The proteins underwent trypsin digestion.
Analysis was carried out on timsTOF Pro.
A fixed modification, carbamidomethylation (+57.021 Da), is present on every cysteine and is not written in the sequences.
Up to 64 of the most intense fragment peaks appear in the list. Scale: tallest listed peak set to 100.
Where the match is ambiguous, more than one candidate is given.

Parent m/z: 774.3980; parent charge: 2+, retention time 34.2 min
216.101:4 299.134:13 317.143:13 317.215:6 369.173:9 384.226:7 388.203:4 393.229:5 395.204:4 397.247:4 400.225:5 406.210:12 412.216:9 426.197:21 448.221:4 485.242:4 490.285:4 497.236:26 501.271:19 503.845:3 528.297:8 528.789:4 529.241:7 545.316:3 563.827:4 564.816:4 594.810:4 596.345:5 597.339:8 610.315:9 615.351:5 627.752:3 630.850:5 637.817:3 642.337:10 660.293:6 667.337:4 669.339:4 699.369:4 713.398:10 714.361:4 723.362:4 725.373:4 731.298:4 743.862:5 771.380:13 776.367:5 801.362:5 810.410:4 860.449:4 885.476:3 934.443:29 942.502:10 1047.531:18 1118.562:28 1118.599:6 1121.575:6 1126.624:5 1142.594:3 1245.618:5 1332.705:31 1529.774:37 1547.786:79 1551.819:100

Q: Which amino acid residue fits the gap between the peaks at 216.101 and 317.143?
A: The distance between the peaks is 101.042, which fits the residue mass of threonine (T), 101.048.

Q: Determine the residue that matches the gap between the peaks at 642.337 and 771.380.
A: The peaks are 129.043 apart, matching glutamate (E) with residue mass 129.043.

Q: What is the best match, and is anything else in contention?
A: SQTIALYEHVMAGK
Estimated confidence: 0.99
Competing matches: none in contention

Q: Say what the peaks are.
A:
ion	m/z
y4	406.210
y6	642.337
y7	771.380
y8	934.443
y9	1047.531
y10	1118.562
y12	1332.705
b2	216.101
b3	317.143
b5	501.271
b10	1142.594
y4-18	388.203
b3-18	299.134
b4-18	412.216
b6-18	596.345
precursor	1547.786
internal-YEHV	529.241

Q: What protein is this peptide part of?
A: DNA polymerase III subunit gamma/tau (dnaX, A0A0H3C6E2), residues 306 to 319.

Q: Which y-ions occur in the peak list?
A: y4, y6, y7, y8, y9, y10 and y12.